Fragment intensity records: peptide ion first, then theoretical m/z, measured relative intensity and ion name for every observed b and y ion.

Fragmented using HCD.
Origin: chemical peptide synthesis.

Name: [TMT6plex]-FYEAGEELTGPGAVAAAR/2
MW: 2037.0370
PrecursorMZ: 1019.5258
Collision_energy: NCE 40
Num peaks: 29
175.119 67 y1
246.156 10 y2
317.193 12 y3
377.239 100 b1
388.230 16 y4
487.299 8 y5
540.302 45 b2
558.336 8 y6
615.357 4 y7
669.345 73 b3
712.410 27 y8
740.382 33 b4
769.432 32 y9
797.403 25 b5
870.479 18 y10
926.446 44 b6
983.563 25 y11
1055.488 57 b7
1112.606 18 y12
1168.572 18 b8
1241.648 6 y13
1269.620 8 b9
1298.670 15 y14
1326.641 10 b10
1369.707 24 y15
1480.716 6 b12
1498.750 10 y16
1661.813 10 y17
1863.933 5 b17

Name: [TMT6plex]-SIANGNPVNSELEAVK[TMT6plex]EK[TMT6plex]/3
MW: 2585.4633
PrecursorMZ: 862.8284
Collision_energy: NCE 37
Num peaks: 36
317.202 28 b1
376.276 32 y1
430.286 26 b2
431.792 8 y3^2+
481.326 8 y4^2+
501.323 23 b3
505.318 18 y2
516.845 25 y5^2+
581.366 8 y6^2+
615.366 20 b4
637.908 16 y7^2+
672.388 24 b5
702.429 4 y8^2+
745.945 5 y9^2+
786.431 100 b6
802.967 11 y10^2+
852.501 2 y11^2+
883.484 6 b7
901.027 31 y12^2+
958.049 2 y13^2+
961.645 12 y4
982.552 11 b8
986.559 5 y14^2+
1032.682 16 y5
1041.583 4 b16^2+
1043.581 3 y15^2+
1079.099 5 y16^2+
1096.595 5 b9
1106.105 5 b17^2+
1161.724 10 y6
1183.627 2 b10
1274.808 7 y7
1312.669 5 b11
1403.851 3 y8
1425.754 1 b12
1490.883 5 y9

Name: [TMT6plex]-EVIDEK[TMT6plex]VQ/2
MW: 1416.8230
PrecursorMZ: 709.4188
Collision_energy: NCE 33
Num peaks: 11
359.213 51 b1
458.281 46 b2
571.365 28 b3
586.850 46 b6^2+
636.384 100 b7^2+
686.392 80 b4
732.445 59 y4
815.435 11 b5
847.472 33 y5
960.556 23 y6
1059.625 25 y7

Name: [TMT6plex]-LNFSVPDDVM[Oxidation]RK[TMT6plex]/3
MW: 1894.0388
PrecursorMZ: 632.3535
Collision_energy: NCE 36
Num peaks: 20
266.692 12 y2^2+
343.254 42 b1
376.276 33 y1
389.744 44 y4^2+
447.257 49 y5^2+
457.297 32 b2
553.297 7 y7^2+
604.366 33 b3
646.348 5 y9^2+
691.398 72 b4
719.882 7 y10^2+
760.392 2 b11^2+
776.903 12 y11^2+
790.466 100 b5
1002.546 70 b7
1105.587 11 y7
1117.573 70 b8
1216.641 7 b9
1291.688 4 y9
1519.778 5 b11

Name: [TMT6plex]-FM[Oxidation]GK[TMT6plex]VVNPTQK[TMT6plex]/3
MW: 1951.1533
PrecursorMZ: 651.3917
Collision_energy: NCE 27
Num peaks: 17
351.721 12 y4^2+
376.276 13 y1
377.239 7 b1
408.742 6 y5^2+
469.780 8 b4^2+
504.334 8 y2
519.315 23 b5^2+
568.849 46 b6^2+
605.382 4 y3
625.870 100 b7^2+
674.397 5 b8^2+
702.435 43 y4
714.951 7 y9^2+
724.920 10 b9^2+
788.468 7 y10^2+
816.478 27 y5
915.546 8 y6

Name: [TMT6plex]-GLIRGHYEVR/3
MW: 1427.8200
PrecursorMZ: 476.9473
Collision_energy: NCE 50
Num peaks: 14
175.119 100 y1
274.187 47 y2
287.192 46 b1
335.234 6 b4^2+
352.180 2 y5^2+
363.745 2 b5^2+
400.276 48 b2
403.230 5 y3
432.274 10 b6^2+
513.360 13 b3
566.293 14 y4
703.352 4 y5
726.482 2 b5
760.374 8 y6